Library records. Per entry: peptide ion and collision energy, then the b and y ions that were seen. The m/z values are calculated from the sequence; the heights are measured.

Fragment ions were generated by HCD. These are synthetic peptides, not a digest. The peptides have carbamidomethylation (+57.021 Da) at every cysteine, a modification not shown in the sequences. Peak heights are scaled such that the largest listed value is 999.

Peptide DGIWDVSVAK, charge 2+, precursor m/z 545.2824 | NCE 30
147.113 20 y1
173.056 40 b2
218.150 60 y2
286.140 130 b3
317.218 20 y3
402.716 50 y7++
404.250 90 y4
459.258 30 y8++
472.219 50 b4
503.319 130 y5
618.346 330 y6
804.425 999 y7
917.509 10 y8

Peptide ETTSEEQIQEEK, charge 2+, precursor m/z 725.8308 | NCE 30
147.113 290 y1
231.098 250 b2
276.155 220 y2
405.198 340 y3
533.257 549 y4
646.341 430 y5
774.399 500 y6
903.442 999 y7
1032.484 589 y8
1119.516 699 y9
1220.564 509 y10

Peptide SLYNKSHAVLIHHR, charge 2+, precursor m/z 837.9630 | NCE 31
175.119 410 y1
201.123 300 b2
312.178 370 y2
449.237 729 y3
478.230 140 b4
562.321 260 y4
599.352 190 y10++
656.373 130 y11++
675.405 320 y5
693.357 190 b6
737.905 519 y12++
774.473 350 y6
845.510 629 y7
901.453 190 b8
982.569 679 y8
1069.601 999 y9
1197.696 200 y10
1311.739 160 y11
1500.807 200 b13

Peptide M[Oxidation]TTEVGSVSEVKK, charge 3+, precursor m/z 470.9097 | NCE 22
147.113 50 y1
249.090 230 b2
275.208 20 y2
295.679 140 y5++
345.213 130 y6++
374.276 50 y3
388.729 90 y7++
417.240 480 y8++
466.774 280 y9++
479.181 80 b4
503.319 60 y4
531.295 280 y10++
578.249 40 b5
581.819 999 y11++
590.351 519 y5
632.343 420 y12++
689.419 110 y6
722.303 80 b7
776.451 60 y7
833.473 120 y8
932.541 30 y9

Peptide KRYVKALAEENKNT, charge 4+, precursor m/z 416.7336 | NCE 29
120.066 789 y1
310.868 145 b8+++
338.219 184 b5++
353.882 131 b9+++
362.203 289 y3
373.737 381 b6++
430.279 513 b7++
465.798 881 b8++
476.246 447 y4
515.623 131 b13+++
530.319 999 b9++
547.335 250 b4
594.840 145 b10++
605.289 276 y5
651.862 118 b11++
675.430 158 b5
715.909 210 b12++
746.467 184 b6

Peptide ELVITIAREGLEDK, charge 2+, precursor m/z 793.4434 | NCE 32
147.113 160 y1
243.134 929 b2
262.140 340 y2
342.202 599 b3
391.182 70 y3
455.286 70 b4
504.266 30 y4
515.780 20 y9++
556.334 60 b5
561.288 80 y5
566.304 160 y10++
622.846 350 y11++
672.380 420 y12++
690.330 70 y6
728.922 100 y13++
846.432 120 y7
896.556 50 b8
917.469 400 y8
1025.599 50 b9
1030.553 360 y9
1082.620 70 b10
1131.600 999 y10
1195.704 90 b11
1244.684 599 y11
1324.747 170 b12
1343.753 160 y12
1439.774 120 b13

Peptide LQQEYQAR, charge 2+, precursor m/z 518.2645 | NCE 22
175.119 30 y1
242.150 679 b2
246.156 50 y2
370.208 90 b3
374.215 60 y3
397.693 80 y6++
461.723 180 y7++
499.251 50 b4
537.278 130 y4
662.314 10 b5
666.321 200 y5
790.373 10 b6
794.379 999 y6
922.438 10 y7

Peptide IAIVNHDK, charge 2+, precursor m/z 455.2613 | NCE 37
147.113 70 y1
185.128 999 b2
262.140 300 y2
298.213 60 b3
306.659 30 y5++
363.201 70 y6++
398.719 30 y7++
399.199 869 y3
513.242 709 y4
612.310 769 y5
725.394 440 y6
796.431 420 y7

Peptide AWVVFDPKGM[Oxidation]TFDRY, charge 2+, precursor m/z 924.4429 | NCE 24
258.124 749 b2
338.182 250 y2
357.192 999 b3
456.261 500 b4
565.769 250 y9++
603.329 125 b5
696.816 125 y11++
718.356 375 b6
746.350 250 y12++
795.885 250 y13++
905.382 125 y7
1130.530 999 y9
1245.557 250 y10
1392.625 250 y11

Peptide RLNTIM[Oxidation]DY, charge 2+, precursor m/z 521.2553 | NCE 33
182.081 999 y1
243.145 20 b4++
270.192 60 b2
297.108 440 y2
299.687 50 b5++
373.205 40 b6++
384.235 140 b3
444.144 220 y3
485.283 719 b4
598.367 989 b5
745.403 460 b6
860.429 460 b7